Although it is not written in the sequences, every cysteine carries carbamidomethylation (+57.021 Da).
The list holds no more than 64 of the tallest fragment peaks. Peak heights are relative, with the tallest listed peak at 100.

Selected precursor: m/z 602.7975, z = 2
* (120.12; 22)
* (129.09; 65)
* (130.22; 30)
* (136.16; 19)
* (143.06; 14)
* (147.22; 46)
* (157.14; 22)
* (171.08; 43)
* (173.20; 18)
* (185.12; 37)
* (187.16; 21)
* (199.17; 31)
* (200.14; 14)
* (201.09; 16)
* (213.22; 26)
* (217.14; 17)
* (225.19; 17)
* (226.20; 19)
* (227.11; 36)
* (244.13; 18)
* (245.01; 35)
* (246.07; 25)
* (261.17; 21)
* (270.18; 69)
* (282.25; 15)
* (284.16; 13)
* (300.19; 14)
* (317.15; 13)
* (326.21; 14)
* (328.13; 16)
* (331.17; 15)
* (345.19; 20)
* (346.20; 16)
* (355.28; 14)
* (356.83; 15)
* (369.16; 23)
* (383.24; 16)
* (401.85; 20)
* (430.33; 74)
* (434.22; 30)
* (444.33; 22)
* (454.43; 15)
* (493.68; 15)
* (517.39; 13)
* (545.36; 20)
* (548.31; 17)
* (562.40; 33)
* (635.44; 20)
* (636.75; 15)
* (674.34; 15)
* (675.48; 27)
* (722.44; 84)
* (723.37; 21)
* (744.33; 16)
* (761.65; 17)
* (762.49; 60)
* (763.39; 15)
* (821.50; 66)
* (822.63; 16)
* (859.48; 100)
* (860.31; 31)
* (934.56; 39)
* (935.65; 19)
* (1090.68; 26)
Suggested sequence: EDTPSIQGMVK 99%
Formula: C50H85N13O19S
Calculated monoisotopic mass: 1203.5805 Da
Mass error: -0.1 ppm
Intensity explained: 35%
Bond coverage: 7 of 10
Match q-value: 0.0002
Neutral mass: 1203.580 Da
Assigned peaks:
| m/z | ion |
|---|---|
| 147.22 | y1 |
| 434.22 | y4 |
| 562.40 | y5 |
| 675.48 | y6 |
| 762.49 | y7 |
| 859.48 | y8 |
| 430.33 | y8 2+ |
| 245.01 | b2 |
| 129.09 | y1-H2O |
| 545.36 | y5-NH3 |
| 227.11 | b2-H2O |
| 328.13 | b3-H2O |
| 217.14 | a2 |
| 763.39 | y7 M+1 |
| 860.31 | y8 M+1 |

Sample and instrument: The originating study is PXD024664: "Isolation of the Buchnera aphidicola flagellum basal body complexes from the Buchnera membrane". The sample comes from Buchnera aphidicola str. APS (Acyrthosiphon pisum). Sample details: strain: APS (symbiont of Acyrthosiphon pisum); material: Buchnera cells isolated from pea aphids; host: Acyrthosiphon pisum line LSR1, 4th instar. Proteolysis: trypsin. Measured on Orbitrap Fusion. MS2 resolution: low (0.5 m/z tolerance).